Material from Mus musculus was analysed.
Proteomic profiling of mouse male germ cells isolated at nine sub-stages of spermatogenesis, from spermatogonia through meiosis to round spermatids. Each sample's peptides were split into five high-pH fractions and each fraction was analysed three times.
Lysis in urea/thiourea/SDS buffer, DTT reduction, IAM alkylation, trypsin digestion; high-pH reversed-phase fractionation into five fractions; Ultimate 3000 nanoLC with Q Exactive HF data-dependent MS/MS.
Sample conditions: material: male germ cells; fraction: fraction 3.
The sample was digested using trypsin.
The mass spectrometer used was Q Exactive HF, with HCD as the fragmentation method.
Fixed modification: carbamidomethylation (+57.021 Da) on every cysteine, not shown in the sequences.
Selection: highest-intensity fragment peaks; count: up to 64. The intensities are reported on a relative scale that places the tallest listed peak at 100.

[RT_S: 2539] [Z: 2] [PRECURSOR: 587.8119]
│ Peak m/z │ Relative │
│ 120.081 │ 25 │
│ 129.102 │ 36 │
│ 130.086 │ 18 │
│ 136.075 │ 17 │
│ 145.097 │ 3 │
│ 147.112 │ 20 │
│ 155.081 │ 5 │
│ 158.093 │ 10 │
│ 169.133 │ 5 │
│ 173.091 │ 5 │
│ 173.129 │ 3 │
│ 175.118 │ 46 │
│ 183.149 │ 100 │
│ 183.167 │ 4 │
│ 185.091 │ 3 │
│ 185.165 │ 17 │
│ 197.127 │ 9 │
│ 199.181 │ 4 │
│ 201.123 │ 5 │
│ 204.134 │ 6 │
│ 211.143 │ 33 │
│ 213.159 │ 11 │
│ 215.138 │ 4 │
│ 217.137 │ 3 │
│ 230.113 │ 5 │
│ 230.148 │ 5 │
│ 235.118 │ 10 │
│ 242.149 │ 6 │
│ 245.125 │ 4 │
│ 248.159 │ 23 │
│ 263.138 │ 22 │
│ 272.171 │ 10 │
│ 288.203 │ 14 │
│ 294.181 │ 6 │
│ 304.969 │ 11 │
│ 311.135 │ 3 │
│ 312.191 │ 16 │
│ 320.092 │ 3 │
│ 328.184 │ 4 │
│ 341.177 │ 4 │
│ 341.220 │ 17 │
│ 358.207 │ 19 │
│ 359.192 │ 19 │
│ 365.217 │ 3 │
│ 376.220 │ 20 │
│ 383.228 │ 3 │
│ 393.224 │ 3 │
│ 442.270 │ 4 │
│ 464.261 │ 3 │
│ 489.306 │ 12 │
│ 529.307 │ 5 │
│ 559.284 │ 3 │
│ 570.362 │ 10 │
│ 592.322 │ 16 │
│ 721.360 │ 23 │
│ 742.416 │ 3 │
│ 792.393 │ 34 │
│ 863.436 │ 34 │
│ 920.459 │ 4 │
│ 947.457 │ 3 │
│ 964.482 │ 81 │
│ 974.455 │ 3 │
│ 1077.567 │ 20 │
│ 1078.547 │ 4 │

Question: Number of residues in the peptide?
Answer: Residue count: 11.

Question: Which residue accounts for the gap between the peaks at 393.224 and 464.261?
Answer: Gap of 71.037 observed, consistent with residue mass 71.037 for alanine (A).

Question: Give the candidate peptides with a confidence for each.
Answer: PLTAAEQAAFR, 0.99

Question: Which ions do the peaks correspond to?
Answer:
120.08,Imm-F
145.10,internal TA-CO
155.08,internal TA-H2O
158.09,y1-NH3
173.09,internal TA
175.12,y1
183.15,a2
197.13,internal LT-H2O
211.14,b2
215.14,internal LT
294.18,b3-H2O
312.19,b3
365.22,b4-H2O
383.23,b4
393.22,y3
464.26,y4
592.32,y5
721.36,y6
792.39,y7
863.44,y8
947.46,y9-NH3
964.48,y9
1077.57,y10

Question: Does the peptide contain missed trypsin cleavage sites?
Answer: None.